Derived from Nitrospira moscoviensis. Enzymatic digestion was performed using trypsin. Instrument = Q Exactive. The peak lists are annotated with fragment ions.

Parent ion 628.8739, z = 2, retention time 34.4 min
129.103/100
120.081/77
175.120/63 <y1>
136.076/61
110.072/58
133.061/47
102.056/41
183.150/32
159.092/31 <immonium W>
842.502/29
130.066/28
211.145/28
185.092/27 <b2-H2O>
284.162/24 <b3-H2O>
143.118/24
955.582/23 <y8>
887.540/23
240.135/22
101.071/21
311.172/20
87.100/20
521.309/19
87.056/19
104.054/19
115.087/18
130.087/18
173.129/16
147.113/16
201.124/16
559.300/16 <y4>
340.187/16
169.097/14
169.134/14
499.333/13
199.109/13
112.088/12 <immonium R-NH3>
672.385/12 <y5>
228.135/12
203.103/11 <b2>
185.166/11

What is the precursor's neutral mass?
With 1.00728 as the proton mass, (m/z − 1.00728) × 2 = 1255.733 Da.

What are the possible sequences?
TTVLGILPWTR
Posterior probability: 0.99

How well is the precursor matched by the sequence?
Referenced to the computed m/z of 628.8717, the error is +3.5 ppm.

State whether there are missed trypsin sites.
No missed cleavages.

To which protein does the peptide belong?
Putative Small-conductance mechanosensitive channel MscS (NITMOv2_2519, A0A0K2GEC1), residues 223 to 233.

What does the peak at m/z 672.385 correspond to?
What appears at m/z 672.385 is y5, namely the last 5 residues (LPWTR), charge 1+.